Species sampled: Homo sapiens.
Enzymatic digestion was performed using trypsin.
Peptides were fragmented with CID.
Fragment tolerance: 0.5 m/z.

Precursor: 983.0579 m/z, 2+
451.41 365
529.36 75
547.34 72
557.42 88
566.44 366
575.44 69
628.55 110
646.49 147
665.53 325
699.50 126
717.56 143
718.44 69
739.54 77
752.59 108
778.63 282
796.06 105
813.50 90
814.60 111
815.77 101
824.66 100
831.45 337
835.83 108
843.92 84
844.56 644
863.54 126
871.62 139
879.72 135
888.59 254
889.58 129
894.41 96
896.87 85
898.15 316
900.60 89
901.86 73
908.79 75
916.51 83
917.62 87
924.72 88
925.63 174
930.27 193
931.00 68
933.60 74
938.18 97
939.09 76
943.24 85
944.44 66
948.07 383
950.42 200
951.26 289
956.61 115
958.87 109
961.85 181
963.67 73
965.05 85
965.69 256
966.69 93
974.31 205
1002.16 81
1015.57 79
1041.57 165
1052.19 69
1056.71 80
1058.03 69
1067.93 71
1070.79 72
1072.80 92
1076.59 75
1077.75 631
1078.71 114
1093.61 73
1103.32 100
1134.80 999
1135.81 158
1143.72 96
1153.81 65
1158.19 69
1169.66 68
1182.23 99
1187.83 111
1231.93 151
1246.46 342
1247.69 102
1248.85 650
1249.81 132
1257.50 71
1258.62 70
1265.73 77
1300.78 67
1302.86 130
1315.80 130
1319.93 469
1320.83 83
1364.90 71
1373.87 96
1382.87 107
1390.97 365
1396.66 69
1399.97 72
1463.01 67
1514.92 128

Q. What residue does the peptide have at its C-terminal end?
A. Lysine (K)

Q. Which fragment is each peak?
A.
1134.80 → y8
1248.85 → y9
1077.75 → y7
1319.93 → y10
566.44 → y2
451.41 → y1
1390.97 → y11
831.45 → b9
665.53 → y3
898.15 → y15²⁺
778.63 → y4
888.59 → b10
974.31 → precursor-H2O²⁺
1135.81 → y8 iso1
646.49 → b7
717.56 → b8
871.62 → b10-NH3
879.72 → y5
1249.81 → y9 iso1
1302.86 → y10-NH3
889.58 → b10 iso1
1514.92 → b16
699.50 → b8-H2O
1078.71 → y7 iso1
1187.83 → b13
814.60 → b9-NH3
628.55 → b7-H2O
752.59 → y12²⁺
1382.87 → b15-NH3
796.06 → y13²⁺
824.66 → y14²⁺
1373.87 → y11-NH3
813.50 → b9-H2O
557.42 → b6-H2O
1320.83 → y10 iso1
933.60 → y16²⁺
963.67 → y6-NH3
547.34 → a6
1399.97 → b15
575.44 → b6
718.44 → b8 iso1
1169.66 → b13-H2O
1300.78 → b14

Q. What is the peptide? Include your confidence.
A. VAFGSLAANGPTTLVDK(tmtpro) [almost certain]

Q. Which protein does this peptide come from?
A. Nuclear pore complex protein Nup50 (NUP50, Q9UKX7), residues 111 to 127.

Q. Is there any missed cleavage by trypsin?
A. No site was missed.

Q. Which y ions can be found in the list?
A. y1, y2, y3, y4, y5, y7, y8, y9, y10, y11, y12, y13, y14, y15 and y16.

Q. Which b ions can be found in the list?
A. b6, b7, b8, b9, b10, b13, b14, b15 and b16.